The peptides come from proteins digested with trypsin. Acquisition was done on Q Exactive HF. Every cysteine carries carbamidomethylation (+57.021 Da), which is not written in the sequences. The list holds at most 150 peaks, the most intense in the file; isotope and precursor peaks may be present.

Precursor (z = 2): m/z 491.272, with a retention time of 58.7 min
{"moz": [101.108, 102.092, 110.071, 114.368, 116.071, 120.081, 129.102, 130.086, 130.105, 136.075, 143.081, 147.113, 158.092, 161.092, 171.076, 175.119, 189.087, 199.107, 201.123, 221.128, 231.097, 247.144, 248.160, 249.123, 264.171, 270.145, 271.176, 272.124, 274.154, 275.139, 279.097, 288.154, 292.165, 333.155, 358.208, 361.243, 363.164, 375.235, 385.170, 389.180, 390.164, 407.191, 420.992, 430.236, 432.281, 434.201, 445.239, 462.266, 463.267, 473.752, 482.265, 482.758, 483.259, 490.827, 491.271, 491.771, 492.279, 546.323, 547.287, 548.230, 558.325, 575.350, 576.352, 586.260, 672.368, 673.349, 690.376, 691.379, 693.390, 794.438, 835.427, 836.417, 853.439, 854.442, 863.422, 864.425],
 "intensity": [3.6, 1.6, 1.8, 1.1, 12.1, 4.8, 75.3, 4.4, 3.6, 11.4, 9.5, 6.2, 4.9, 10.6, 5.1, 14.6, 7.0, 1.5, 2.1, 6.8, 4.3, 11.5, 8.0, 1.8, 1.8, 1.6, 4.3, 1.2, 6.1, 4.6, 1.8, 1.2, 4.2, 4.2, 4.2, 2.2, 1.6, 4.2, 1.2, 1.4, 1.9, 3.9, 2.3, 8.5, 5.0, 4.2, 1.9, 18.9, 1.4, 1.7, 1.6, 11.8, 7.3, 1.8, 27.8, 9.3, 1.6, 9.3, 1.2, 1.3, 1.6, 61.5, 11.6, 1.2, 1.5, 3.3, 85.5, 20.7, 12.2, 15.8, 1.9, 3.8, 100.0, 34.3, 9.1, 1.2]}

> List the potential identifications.
KYDLSSLR
Confidence: 99%

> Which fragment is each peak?
101.108 a1; 136.075 imm. Y; 158.092 y1-NH3; 175.119 y1; 201.123 int. LS; 264.171 a2; 270.145 int. LSS-H2O; 271.176 y2-NH3; 274.154 b2-H2O; 275.139 b2-NH3; 279.097 int. YD; 288.154 int. LSS; 292.165 b2; 358.208 y3-NH3; 375.235 y3; 389.180 b3-H2O; 390.164 b3-NH3; 407.191 b3; 445.239 y4-NH3; 462.266 y4; 463.267 y4 iso1; 482.265 precursor-H2O++; 482.758 precursor-NH3++; 483.259 precursor-NH3++ iso1; 491.271 precursor++; 491.771 precursor++ iso1; 558.325 y5-NH3; 575.350 y5; 576.352 y5 iso1; 672.368 y6-H2O; 673.349 y6-NH3; 690.376 y6; 691.379 y6 iso1; 835.427 y7-H2O; 836.417 y7-NH3; 853.439 y7; 854.442 y7 iso1

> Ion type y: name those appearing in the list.
y1, y3, y4, y5, y6 and y7.

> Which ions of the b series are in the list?
b2 and b3.

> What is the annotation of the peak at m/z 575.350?
m/z 575.350 represents y5, namely the last 5 residues (LSSLR), charge 1+.